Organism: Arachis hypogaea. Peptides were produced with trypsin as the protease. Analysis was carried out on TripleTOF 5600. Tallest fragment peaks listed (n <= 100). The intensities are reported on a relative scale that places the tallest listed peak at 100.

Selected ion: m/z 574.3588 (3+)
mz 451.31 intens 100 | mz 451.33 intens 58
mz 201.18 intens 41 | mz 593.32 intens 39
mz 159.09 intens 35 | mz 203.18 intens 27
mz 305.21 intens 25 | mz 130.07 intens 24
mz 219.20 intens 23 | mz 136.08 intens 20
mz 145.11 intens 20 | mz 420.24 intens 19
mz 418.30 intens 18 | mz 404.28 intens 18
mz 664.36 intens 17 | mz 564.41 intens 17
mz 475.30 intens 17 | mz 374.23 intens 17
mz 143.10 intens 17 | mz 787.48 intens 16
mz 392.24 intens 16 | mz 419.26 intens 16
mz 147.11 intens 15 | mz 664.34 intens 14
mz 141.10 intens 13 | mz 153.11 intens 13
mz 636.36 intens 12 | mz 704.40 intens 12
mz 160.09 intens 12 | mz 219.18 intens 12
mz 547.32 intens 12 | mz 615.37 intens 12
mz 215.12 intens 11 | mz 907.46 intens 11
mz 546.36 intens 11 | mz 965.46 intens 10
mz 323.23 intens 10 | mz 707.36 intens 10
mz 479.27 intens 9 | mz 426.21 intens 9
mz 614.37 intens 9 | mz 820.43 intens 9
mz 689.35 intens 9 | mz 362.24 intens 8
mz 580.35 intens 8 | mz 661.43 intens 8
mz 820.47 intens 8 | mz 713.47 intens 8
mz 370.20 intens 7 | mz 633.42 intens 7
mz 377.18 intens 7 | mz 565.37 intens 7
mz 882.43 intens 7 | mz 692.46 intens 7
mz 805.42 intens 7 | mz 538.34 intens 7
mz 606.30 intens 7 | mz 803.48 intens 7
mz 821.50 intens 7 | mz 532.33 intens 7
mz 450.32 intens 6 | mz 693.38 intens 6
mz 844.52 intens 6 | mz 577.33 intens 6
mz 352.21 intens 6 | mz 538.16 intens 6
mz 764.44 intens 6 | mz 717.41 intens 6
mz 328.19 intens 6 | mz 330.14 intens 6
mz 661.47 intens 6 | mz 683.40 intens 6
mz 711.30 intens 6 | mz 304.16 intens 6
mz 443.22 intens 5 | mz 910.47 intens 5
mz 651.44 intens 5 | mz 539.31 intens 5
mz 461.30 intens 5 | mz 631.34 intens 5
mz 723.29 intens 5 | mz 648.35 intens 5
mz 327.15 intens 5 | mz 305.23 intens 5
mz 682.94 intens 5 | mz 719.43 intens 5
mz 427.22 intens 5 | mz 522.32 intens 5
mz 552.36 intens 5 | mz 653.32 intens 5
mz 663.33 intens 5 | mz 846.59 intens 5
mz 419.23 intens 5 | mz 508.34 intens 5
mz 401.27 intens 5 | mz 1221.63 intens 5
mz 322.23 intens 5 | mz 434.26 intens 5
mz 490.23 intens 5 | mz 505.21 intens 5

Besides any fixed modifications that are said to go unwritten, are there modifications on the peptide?
Yes, it is modified: an iTRAQ 8-plex tag on the N-terminus and an iTRAQ 8-plex tag on K10.

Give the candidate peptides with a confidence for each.
[iTRAQ8plex]-LQLQLEGALK[iTRAQ8plex]
Estimated confidence: 98%

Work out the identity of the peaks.
305.21 → intact tag
418.30 → b1
451.31 → y1
546.36 → b2
564.41 → y2
692.46 → y4
787.48 → b4
803.48 → y5-H2O
821.50 → y5